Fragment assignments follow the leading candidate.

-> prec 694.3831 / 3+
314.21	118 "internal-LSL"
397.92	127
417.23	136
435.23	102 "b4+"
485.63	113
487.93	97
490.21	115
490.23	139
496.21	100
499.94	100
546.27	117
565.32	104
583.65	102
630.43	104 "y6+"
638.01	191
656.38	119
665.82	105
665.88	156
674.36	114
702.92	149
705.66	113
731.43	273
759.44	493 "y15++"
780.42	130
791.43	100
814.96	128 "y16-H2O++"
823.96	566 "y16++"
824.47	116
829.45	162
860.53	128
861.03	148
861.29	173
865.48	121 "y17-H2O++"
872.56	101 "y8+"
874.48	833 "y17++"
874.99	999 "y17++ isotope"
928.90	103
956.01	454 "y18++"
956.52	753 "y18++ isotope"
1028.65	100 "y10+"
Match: AVYTEGGFVEGVNKKLSLLG 0.90
PTMs: none
Elemental formula: C95H153N23O29
Precursor mass error: +3.4 ppm
Intensity explained: 58%
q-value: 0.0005
Neutral mass: 2080.127 Da
Order not fixed by the main ion series: A1-V2, G6-E10, G11-V12, N13-K14, K15-G20

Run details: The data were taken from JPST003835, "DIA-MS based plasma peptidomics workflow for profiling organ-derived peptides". The sample originates from Mus musculus. Sample conditions: material: pancreas; extract: endogenous peptide extract. Protease treatment was omitted before the peptides were measured. Spectra were acquired on timsTOF HT.